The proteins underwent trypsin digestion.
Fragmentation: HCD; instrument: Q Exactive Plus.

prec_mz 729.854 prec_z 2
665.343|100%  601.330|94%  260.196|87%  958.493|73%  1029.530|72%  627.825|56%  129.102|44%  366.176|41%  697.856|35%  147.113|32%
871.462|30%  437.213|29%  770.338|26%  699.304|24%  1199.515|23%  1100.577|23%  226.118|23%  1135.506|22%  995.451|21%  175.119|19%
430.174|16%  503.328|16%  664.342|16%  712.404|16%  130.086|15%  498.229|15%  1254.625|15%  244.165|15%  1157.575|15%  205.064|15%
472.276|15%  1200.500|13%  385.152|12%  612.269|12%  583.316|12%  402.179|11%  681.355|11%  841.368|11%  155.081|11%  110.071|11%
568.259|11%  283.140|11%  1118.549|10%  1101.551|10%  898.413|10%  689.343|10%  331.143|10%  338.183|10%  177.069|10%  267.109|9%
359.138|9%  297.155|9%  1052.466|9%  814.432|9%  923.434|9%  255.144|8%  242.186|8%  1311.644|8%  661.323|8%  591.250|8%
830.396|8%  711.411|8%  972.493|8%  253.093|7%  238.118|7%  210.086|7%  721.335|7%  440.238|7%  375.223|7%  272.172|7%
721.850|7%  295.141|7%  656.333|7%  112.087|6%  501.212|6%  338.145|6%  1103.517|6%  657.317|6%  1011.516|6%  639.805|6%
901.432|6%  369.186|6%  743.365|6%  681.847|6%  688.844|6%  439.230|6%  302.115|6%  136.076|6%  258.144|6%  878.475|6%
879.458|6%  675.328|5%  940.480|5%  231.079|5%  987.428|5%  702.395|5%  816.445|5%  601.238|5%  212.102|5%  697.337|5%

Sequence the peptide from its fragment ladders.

At charge 2+, a precursor m/z of 729.854 gives a neutral mass of 1457.693 Da.

y-ion ladder, read starting at the C-terminus, from H2O plus a proton (19.018):
y1 147.113: +128.095 = K
y2 260.196: +113.083 = L/I
y3 375.223: +115.027 = a mass that would fit D
y4 472.276: +97.053 = P
y ion 814.432: +342.156 = a gap of unknown composition
y ion 871.462: +57.030 = G
y ion 958.493: +87.031 = S
y ion 1029.530: +71.037 = A
y ion 1100.577: +71.047 = A
Gap from the last y ion to MH+: 358.12 = a gap of unknown composition

In the b series, reading runs from the N-terminus and begins at a proton (1.007):
b2 205.064: +204.057 = possibly G + M(+15.99)
b3 302.115: +97.051 = P
b4 359.138: +57.023 = G
b5 430.174: +71.036 = A
b6 501.212: +71.038 = A
b ion 987.428: +486.216 = a gap of unknown composition
b ion 1199.515: +212.087 = possibly D + P
(MH+ - H2O) less the final b ion: 241.18 = possibly K + L/I

Sequence with mass gaps: (204.057 Da)PGAASG(342.156 Da)P(115.027 Da)LK. L is written for L/I.

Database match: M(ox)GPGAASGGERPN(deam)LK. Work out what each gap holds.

M(ox)G weighs 204.057, for the gap of 204.057.
GER weighs 342.165, for the gap of 342.156.
N(deam) weighs 115.027, for the gap of 115.027.
Peptide mass: 1457.693 Da (calculated).

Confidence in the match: 0.99
What each peak is: {"147.113": "y1", "260.196": "y2", "375.223": "y3", "472.276": "y4", "814.432": "y7", "871.462": "y8", "958.493": "y9", "1029.530": "y10", "1100.577": "y11", "627.825": "y13 2+", "656.333": "y14 2+", "205.064": "b2", "302.115": "b3", "359.138": "b4", "430.174": "b5", "501.212": "b6", "987.428": "b11", "1199.515": "b13", "129.102": "y1-H2O", "130.086": "y1-NH3", "242.186": "y2-H2O", "940.480": "y9-H2O", "1011.516": "y10-H2O", "238.118": "b3-CH4SO", "295.141": "b4-CH4SO", "366.176": "b5-CH4SO", "437.213": "b6-CH4SO", "923.434": "b11-CH4SO", "1135.506": "b13-CH4SO", "591.250": "b13-H2O 2+", "177.069": "a2", "331.143": "a4", "402.179": "a5", "697.856": "parent-CH4SO 2+", "721.335": "parent-NH3 2+", "212.102": "int(GPG)", "226.118": "int(PGA)", "283.140": "int(GPGA)", "297.155": "int(PGAA)", "369.186": "int(RPN(deam))", "498.229": "int(ERPN(deam))", "112.087": "Imm-R-NH3"}